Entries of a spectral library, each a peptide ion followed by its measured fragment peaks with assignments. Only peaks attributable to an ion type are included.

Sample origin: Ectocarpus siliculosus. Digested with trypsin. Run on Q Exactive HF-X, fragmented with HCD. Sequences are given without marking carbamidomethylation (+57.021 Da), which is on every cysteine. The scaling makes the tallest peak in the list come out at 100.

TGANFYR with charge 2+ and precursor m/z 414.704
<pre>
727.354 [20%] "y6+"
670.330 [21%] "y5+"
599.293 [36%] "y4+"
582.267 [10%] "y4-NH3+"
485.251 [29%] "y3+"
338.184 [20%] "y2+"
230.113 [13%] "b3+"
175.120 [46%] "y1+"
159.077 [100%] "b2+"
158.093 [8%] "y1-NH3+"
141.066 [10%] "b2-H2O+"
136.076 [24%] "immonium Y"
131.082 [56%] "a2+"
120.081 [56%] "immonium F"
87.056 [10%] "immonium N"
74.061 [84%] "a1+"
</pre>
How sure: almost certain

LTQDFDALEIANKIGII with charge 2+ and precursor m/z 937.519
<pre>
1531.812 [26%] "y14+"
1269.724 [42%] "y12+"
1200.577 [25%] "b11-NH3+"
1154.717 [33%] "y11+"
1083.671 [48%] "y10+"
1033.479 [58%] "b9+"
970.589 [67%] "y9+"
904.442 [45%] "b8+"
887.429 [22%] "b8-NH3+"
841.549 [49%] "y8+"
791.362 [30%] "b7+"
773.332 [24%] "b7-H2O+"
728.468 [100%] "y7+"
702.308 [26%] "b6-H2O+"
657.428 [52%] "y6+"
605.292 [33%] "b5+"
587.282 [22%] "b5-H2O+"
543.385 [62%] "y5+"
506.186 [23%] "int QDFD"
492.211 [30%] "int TQDF"
458.225 [51%] "b4+"
449.170 [35%] "int DFDA"
427.264 [64%] "int IANK"
345.141 [60%] "int TQD"
343.197 [22%] "b3+"
325.189 [44%] "b3-H2O+"
314.180 [49%] "int ANK"
263.103 [21%] "int DF"
245.186 [27%] "y2+"
244.093 [87%] "int QD"
243.144 [50%] "int NK"
230.114 [42%] "int TQ"
215.140 [43%] "b2+"
197.129 [60%] "b2-H2O+"
187.144 [55%] "a2+"
186.088 [25%] "int AN"
171.113 [40%] "int IG"
143.119 [54%] "int IG-CO"
</pre>
How sure: almost certain

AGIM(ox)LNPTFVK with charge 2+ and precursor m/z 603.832
<pre>
965.510 [23%] "y8+"
818.477 [32%] "y7+"
705.393 [29%] "y6+"
591.350 [40%] "y5+"
571.833 [9%] "parent-CH4SO++"
483.261 [8%] "y8++"
460.220 [54%] "int NPTF"
451.262 [7%] "y8-CH4SO++"
445.247 [5%] "int PTFV"
393.249 [12%] "y3+"
389.185 [23%] "b4+"
375.167 [7%] "int M(ox)LN"
318.147 [10%] "int GIM(ox)"
261.126 [22%] "int IM(ox)"
246.181 [14%] "y2+"
242.150 [36%] "b3+"
233.131 [16%] "int IM(ox)-CO"
171.113 [7%] "int GI"
147.113 [29%] "y1+"
143.118 [10%] "int GI-CO"
130.087 [13%] "y1-NH3+"
129.102 [30%] "y1-H2O+"
120.081 [21%] "immonium F"
86.097 [100%] "immonium L/I"
84.081 [17%] "immonium K-NH3"
</pre>
How sure: almost certain

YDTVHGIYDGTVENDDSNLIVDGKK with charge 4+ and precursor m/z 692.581
<pre>
1317.676 [23%] "y12+"
1222.536 [27%] "b11+"
1204.529 [49%] "b11-H2O+"
1203.627 [17%] "y11+"
1121.487 [28%] "b10+"
1088.596 [24%] "y10+"
1064.481 [26%] "b9+"
973.581 [24%] "y9+"
949.443 [22%] "b8+"
886.546 [20%] "y8+"
852.436 [17%] "y16++"
786.378 [68%] "b7+"
772.495 [26%] "y7+"
723.858 [43%] "y13++"
714.850 [33%] "y13-H2O++"
673.290 [21%] "b6+"
616.272 [24%] "b5+"
546.326 [100%] "y5+"
447.256 [54%] "y4+"
332.229 [46%] "y3+"
279.098 [37%] "b2+"
251.103 [21%] "a2+"
</pre>
How sure: almost certain

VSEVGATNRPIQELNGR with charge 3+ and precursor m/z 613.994
<pre>
870.956 [43%] "y16++"
861.939 [5%] "y16-H2O++"
827.439 [34%] "y15++"
762.917 [44%] "y14++"
713.382 [100%] "y13++"
684.870 [23%] "y12++"
316.150 [12%] "b3+"
298.141 [26%] "b3-H2O+"
187.109 [11%] "b2+"
175.119 [20%] "y1+"
169.098 [12%] "b2-H2O+"
159.113 [13%] "a2+"
</pre>
How sure: almost certain

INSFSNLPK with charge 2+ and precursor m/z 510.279
<pre>
906.464 [3%] "y8+"
792.425 [7%] "y7+"
558.324 [4%] "y5+"
244.166 [13%] "y2+"
228.135 [7%] "b2+"
211.108 [4%] "b2-NH3+"
200.139 [5%] "a2+"
147.113 [9%] "y1+"
130.087 [4%] "y1-NH3+"
129.103 [36%] "y1-H2O+"
120.081 [49%] "immonium F"
87.056 [4%] "immonium N"
86.097 [100%] "immonium L/I"
84.081 [13%] "immonium K-NH3"
</pre>
How sure: almost certain